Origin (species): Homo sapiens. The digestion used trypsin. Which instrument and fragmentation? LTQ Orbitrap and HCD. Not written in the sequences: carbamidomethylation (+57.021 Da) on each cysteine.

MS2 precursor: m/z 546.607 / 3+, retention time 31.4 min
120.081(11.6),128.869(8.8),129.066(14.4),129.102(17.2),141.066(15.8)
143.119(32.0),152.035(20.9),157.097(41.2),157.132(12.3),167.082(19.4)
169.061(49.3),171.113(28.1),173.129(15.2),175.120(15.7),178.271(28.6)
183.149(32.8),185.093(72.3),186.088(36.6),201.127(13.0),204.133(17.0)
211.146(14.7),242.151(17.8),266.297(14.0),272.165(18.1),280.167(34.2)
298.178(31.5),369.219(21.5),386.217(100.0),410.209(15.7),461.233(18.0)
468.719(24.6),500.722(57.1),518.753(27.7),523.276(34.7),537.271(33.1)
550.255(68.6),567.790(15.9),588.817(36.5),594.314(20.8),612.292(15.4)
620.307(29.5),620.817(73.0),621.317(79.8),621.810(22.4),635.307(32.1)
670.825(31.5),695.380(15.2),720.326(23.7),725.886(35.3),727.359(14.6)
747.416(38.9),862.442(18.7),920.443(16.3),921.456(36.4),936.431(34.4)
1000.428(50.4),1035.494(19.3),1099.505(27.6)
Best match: PSIAAVVGSM[+15.9949]DAHPNR (firm, 99%)
Mods: oxidation on M10
Formula: C68H112N22O23S
Theoretical neutral mass: 1636.7991 Da
Explained intensity: 43%
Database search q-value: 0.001
Protein match: Protein argonaute-2 (AGO2, Q9UKV8)
Residues: 609-624
Organism: Homo sapiens
Neutral mass: 1636.799 Da
Order not shown by the fragments: P1-S2, A5-V6, G8-D11, P14-N15
Labelled peaks: 157.097 a2, 167.082 b2-H2O, 175.120 y1, 185.093 b2, 242.151 internal AAV, 280.167 b3-H2O, 298.178 b3, 369.219 b4, 386.217 y3, 468.719 y9-CH4SO(2+), 500.722 y9(2+), 523.276 y4, 550.255 y10(2+), 594.314 y5, 635.307 y12(2+), 670.825 y13(2+), 936.431 y9-CH4SO, 1000.428 y9, 1099.505 y10